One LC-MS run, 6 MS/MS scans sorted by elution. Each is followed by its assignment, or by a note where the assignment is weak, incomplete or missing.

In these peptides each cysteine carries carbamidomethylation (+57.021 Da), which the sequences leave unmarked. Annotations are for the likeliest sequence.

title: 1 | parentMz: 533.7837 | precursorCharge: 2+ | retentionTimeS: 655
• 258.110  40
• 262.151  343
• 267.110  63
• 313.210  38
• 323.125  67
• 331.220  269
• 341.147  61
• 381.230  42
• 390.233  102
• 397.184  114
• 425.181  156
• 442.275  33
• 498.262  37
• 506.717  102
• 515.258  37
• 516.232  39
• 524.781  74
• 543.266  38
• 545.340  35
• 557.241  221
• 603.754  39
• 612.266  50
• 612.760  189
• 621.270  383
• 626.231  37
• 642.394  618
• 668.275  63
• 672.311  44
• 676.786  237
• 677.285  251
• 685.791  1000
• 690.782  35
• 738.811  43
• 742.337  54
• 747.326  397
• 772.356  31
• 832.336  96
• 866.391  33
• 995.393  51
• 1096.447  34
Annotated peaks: y6 (642.39), b4 (425.18), a4 (397.18), y7²⁺ (390.23), parent-H2O²⁺ (524.78), y7-H2O²⁺ (381.23), y9²⁺ (498.26), y5 (545.34)
Peptide: ASEHPASVLR
Estimated confidence: 0.65
Lower-ranked matches: nothing close

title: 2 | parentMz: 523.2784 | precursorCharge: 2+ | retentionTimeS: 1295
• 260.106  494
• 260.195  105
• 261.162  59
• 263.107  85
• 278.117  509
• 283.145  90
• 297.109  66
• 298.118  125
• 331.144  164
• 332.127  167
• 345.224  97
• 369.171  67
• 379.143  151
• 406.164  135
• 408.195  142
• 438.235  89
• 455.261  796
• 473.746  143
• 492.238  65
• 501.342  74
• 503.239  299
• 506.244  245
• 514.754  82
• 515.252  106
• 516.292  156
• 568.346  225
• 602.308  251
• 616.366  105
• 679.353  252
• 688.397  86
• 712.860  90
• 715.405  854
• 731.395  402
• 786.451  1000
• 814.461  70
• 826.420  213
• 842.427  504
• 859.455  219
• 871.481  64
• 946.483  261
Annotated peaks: y7 (786.45), y4 (455.26), b2 (260.11), y8 (946.48), y5 (568.35), b3 (331.14), int(CAF) (379.14), y8²⁺ (473.75), y4-NH3 (438.24), int(FL) (261.16)
Peptide: VCAFLPNPK
Estimated confidence: 0.99
Lower-ranked matches: nothing close
Molecular formula: C48H76N12O12S | Backbone bonds with an ion: 5 of 8 | Protein: Elongation factor G 1 (fusA1, Q1D9P5) | Organism: Myxococcus xanthus | Order not shown by the fragments: P6-K9

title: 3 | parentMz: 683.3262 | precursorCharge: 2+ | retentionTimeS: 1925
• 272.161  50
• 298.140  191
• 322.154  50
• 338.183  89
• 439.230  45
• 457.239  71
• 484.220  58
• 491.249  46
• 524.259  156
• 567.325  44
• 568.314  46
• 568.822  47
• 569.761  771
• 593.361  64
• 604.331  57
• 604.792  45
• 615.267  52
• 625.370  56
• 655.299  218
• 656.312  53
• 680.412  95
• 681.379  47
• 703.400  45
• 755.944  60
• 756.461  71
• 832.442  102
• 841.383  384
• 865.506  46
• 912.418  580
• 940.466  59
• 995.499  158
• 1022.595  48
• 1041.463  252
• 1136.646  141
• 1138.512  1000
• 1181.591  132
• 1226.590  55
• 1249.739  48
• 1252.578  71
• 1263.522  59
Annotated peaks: y8 (1138.51), y8²⁺ (569.76), y6 (912.42), y5 (841.38), y7 (1041.46), y4 (655.30), int(PEA) (298.14), y3 (524.26), y2 (338.18), int(PEAW) (484.22)
Peptide: INPEAWMWYR
Estimated confidence: 0.99
Lower-ranked matches: nothing close
Molecular formula: C65H88N16O15S | Backbone bonds with an ion: 7 of 9 | Protein: Acetyl-coenzyme A synthetase (acsA, Q1D984) | Organism: Myxococcus xanthus | Order not shown by the fragments: I1-N2, Y9-R10

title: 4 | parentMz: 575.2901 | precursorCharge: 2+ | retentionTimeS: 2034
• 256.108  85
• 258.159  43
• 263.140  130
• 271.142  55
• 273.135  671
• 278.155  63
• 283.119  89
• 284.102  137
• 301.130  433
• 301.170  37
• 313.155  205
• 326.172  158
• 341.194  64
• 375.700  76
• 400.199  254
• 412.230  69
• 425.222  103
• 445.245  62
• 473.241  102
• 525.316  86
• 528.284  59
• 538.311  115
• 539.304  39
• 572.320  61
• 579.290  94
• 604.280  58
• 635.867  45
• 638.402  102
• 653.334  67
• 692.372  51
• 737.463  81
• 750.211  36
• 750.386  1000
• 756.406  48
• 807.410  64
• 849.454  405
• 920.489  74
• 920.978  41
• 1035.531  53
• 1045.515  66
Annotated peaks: y6 (750.39), a2 (273.14), b2 (301.13), y7 (849.45), b3 (400.20), int(PDL) (326.17), b2-NH3 (284.10), y4 (538.31), y3 (425.22), int(PDLF) (473.24), b2-H2O (283.12), y6²⁺ (375.70), y5 (653.33), y2 (278.16), int(PDLFM) (604.28), y8 (1035.53)
Peptide: NWVPDLFMK
Estimated confidence: 0.99
Lower-ranked matches: nothing close
Molecular formula: C55H80N12O13S | Backbone bonds with an ion: 7 of 8 | Protein: Ribonucleoside-diphosphate reductase (MXAN_5057, Q1D2B1) | Organism: Myxococcus xanthus | Order not shown by the fragments: M8-K9

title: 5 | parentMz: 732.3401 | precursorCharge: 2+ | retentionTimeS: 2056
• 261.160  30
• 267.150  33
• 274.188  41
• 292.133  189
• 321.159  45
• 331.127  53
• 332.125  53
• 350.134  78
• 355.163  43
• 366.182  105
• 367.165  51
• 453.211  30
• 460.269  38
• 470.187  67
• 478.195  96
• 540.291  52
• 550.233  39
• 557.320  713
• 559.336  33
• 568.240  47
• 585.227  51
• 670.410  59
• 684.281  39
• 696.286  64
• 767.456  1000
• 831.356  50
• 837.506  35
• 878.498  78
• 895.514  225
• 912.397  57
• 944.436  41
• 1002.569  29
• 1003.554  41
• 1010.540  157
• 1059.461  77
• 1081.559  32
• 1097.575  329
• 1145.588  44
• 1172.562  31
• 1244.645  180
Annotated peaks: y2 (292.13), b9 (1059.46), b8 (912.40), b10 (1172.56)
Peptide: VEPQEDDVFLLC
Estimated confidence: 0.70
Lower-ranked matches: nothing close

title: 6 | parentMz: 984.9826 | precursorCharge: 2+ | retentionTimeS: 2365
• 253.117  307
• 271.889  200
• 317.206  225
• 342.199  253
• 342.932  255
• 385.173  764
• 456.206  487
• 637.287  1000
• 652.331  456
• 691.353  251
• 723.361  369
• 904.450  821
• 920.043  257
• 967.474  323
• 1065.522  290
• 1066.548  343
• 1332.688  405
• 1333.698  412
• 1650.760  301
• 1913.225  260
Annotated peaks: y6 (637.29), y9 (904.45), int(PSAE) (385.17), int(PSAEA) (456.21), b13+i (1333.70), b13 (1332.69), y2 (253.12), b10 (1065.52), b3 (342.20)
Peptide: VELVGGSFFEPGLPSAEAY
Estimated confidence: 0.60
Lower-ranked matches: nothing close

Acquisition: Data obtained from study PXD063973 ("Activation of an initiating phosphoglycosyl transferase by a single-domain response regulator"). Sample from Myxococcus xanthus DK 1622. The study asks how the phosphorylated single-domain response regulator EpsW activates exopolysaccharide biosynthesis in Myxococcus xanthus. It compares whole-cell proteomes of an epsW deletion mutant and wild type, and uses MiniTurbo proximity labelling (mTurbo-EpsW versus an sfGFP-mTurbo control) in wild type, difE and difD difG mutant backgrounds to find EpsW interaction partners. Conditions of this sample: strain: DK1622 background; material: cells. The proteins underwent trypsin digestion. Instrument = Orbitrap Exploris 480; fragmentation = HCD.